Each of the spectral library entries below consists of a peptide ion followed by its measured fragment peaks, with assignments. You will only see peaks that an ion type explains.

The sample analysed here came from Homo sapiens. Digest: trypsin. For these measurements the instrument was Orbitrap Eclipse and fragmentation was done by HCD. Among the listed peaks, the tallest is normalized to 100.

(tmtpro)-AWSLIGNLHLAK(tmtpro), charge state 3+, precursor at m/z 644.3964
110.071 59 <imm. H>
159.091 14 <imm. W>
223.155 17 <internal-LH-CO>
251.150 23 <internal-LH>
285.156 11 <internal-IGN>
305.214 21 <tag ion>
348.257 11 <a1+>
364.233 6 <internal-LHL>
376.251 32 <b1+>
386.754 17 <y4++>
451.320 76 <y1+>
522.357 100 <y2+>
562.331 17 <b2+>
631.353 13 <b3-H2O+>
635.441 66 <y3+>
648.874 13 <b9++>
649.364 39 <b3+>
734.453 12 <a4+>
744.436 15 <b4-H2O+>
762.447 66 <b4+>
772.499 29 <y4+>
875.530 22 <b5+>
932.550 17 <b6+>
1018.599 10 <a7+>
1046.594 29 <b7+>
1056.648 8 <y7+>
1159.677 21 <b8+>
Chance of being right: 99%

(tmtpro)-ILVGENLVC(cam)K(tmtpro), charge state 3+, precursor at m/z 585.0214
159.076 4 <internal-GE-CO>
187.070 15 <internal-GE>
226.081 6 <internal-EN-H2O>
244.091 4 <internal-EN>
283.103 4 <internal-GEN-H2O>
301.113 11 <internal-GEN>
305.213 14 <tag ion>
306.178 14 <y2++>
390.302 6 <a1+>
418.297 31 <b1+>
451.318 53 <y1+>
531.380 43 <b2+>
611.348 100 <y2+>
630.448 63 <b3+>
687.469 26 <b4+>
710.416 26 <y3+>
816.512 41 <b5+>
902.558 4 <a6+>
930.554 65 <b6+>
1043.638 10 <b7+>
Chance of being right: 99%

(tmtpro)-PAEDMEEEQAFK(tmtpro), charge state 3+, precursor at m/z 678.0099
120.080 16 <imm. F>
231.097 4 <internal-EE-CO>
240.097 14 <internal-EQ-H2O>
241.081 24 <internal-EE-H2O>
245.076 3 <internal-ED>
258.108 6 <internal-EQ>
259.092 19 <internal-EE>
261.089 8 <internal-ME>
305.213 12 <tag ion>
376.116 3 <internal-EDM>
451.318 67 <y1+>
473.303 15 <b2+>
598.386 69 <y2+>
602.345 21 <b3+>
669.423 35 <y3+>
699.362 3 <b4-H2O+>
717.371 100 <b4+>
780.455 7 <y4-NH3+>
797.481 7 <y4+>
820.420 6 <a5+>
848.411 45 <b5+>
949.457 6 <a6+>
977.453 44 <b6+>
1078.500 3 <a7+>
1106.495 26 <b7+>
1235.537 13 <b8+>
Chance of being right: 99%

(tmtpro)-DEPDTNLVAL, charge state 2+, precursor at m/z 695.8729
143.118 3 <internal-VA-CO>
171.113 5 <internal-VA>
198.087 4 <internal-TN-H2O>
203.139 6 <y2+>
213.087 13 <internal-PD>
216.098 10 <internal-TN>
296.124 18 <internal-PDT-H2O>
305.214 3 <tag ion>
314.135 3 <internal-PDT>
420.241 24 <b1+>
428.177 6 <internal-PDTN>
521.289 8 <a2+>
531.273 6 <b2-H2O+>
541.262 2 <internal-PDTNL>
549.284 100 <b2+>
646.337 3 <b3+>
743.353 4 <b4-H2O+>
761.363 62 <b4+>
834.417 2 <a5+>
844.400 26 <b5-H2O+>
862.410 28 <b5+>
948.458 13 <a6+>
958.442 11 <b6-H2O+>
976.453 93 <b6+>
1061.542 4 <a7+>
1089.536 12 <b7+>
Chance of being right: 99%